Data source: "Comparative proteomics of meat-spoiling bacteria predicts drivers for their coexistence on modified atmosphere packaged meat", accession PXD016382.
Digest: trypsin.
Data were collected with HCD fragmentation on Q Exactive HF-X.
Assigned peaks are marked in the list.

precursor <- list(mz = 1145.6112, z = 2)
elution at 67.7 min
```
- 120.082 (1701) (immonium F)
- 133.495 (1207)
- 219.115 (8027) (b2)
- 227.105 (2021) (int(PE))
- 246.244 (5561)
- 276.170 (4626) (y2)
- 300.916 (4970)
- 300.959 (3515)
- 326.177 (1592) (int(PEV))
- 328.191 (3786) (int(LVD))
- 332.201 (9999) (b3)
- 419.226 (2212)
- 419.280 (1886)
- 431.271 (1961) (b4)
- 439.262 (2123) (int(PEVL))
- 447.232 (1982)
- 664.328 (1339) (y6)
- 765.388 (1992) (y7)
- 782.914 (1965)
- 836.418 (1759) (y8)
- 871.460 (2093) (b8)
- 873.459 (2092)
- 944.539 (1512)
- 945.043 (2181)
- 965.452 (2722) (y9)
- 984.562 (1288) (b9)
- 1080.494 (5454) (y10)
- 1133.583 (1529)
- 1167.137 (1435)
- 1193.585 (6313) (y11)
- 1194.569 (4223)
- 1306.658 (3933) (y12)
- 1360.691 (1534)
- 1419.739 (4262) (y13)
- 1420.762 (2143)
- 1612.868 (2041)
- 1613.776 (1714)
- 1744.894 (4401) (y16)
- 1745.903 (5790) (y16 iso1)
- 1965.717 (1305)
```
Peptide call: AFLVDPEVLILDEATSSVDTR 0.99
Mods: none
Formula: C101H164N24O36
Theoretical neutral mass: 2289.1740 Da
Precursor mass error: +14.8 ppm
Share of listed intensity explained: 63%
Cleavages seen: 13 of 20
Protein: ABC transporter ATP-binding protein (RAK27_01380, A0AAW9JUH4)
Residues: 540-560
Taxon: Carnobacterium maltaromaticum
Order not fixed by the main ion series: A1-F2, P6-V8, S16-D19, T20-R21